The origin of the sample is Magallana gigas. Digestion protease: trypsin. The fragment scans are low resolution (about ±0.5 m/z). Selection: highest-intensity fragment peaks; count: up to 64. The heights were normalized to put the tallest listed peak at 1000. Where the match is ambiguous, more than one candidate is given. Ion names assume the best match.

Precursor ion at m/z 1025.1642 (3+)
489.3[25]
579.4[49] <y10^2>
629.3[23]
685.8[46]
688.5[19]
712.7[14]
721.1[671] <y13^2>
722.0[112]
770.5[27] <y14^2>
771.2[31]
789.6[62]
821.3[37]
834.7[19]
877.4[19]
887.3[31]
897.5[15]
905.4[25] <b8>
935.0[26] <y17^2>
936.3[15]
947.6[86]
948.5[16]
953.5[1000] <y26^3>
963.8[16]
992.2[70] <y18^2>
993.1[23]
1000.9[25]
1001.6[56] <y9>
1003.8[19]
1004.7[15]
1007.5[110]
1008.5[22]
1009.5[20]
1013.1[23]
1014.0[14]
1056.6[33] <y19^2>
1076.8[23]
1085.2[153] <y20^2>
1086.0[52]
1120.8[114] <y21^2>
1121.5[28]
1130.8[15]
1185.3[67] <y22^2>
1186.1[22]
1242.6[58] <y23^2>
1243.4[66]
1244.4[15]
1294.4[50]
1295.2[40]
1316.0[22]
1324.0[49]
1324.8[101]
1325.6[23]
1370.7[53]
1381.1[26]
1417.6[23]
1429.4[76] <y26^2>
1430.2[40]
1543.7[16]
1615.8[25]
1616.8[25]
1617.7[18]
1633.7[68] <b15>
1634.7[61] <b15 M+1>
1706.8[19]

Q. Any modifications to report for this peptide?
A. None to report.

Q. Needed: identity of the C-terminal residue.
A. K, that is, lysine.

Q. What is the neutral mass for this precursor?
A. It is 3072.471 Da, since (m/z − 1.00728) × 3 gives that value.

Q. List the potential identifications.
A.
1. SEPIYDEAGENNNTVPSVRPPVYTEPAK	0.99

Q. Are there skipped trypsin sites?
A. Missed sites: 0.

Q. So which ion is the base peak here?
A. What appears at m/z 953.5 is y26^3, namely the last 26 residues (PIYDEAGENNNTVPSVRPPVYTEPAK), charge 3+.

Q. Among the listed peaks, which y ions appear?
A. y9, y10, y13, y14, y17, y18, y19, y20, y21, y22, y23 and y26.